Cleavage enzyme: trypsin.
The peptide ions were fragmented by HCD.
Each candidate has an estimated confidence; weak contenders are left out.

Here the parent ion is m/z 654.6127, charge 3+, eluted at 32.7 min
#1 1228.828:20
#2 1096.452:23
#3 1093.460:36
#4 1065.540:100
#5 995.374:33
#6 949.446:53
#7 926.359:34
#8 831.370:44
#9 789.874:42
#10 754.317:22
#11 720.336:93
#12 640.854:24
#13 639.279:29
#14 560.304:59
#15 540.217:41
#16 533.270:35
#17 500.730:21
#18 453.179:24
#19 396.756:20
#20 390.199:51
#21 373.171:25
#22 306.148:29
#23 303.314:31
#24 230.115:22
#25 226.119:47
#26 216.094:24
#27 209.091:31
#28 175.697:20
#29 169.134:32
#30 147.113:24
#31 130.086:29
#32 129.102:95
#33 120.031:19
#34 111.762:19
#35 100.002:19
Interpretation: SGHGNSVDDGSTQC[Carbamidomethyl]GINEK
How sure: near certain
Not ruled out: none
Elemental formula: C75H120N26O34S
Theoretical neutral mass: 1960.8181 Da
Bond coverage: 10 of 18
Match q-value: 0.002
Observed mass: 1960.816 Da
Residues whose order the peaks leave open: S1-N5, D9-G10, T12-Q13, G15-I16, N17-E18
Fragment ions: {"129.102": "y1-H2O", "130.086": "y1-NH3", "147.113": "y1", "230.115": "int(TQ)", "373.171": "y3-NH3", "390.199": "y3", "453.179": "b5", "540.217": "b6", "560.304": "y5", "639.279": "b7", "720.336": "y6", "754.317": "b8", "831.370": "y7-NH3", "926.359": "b10", "949.446": "y8", "995.374": "b11-H2O"}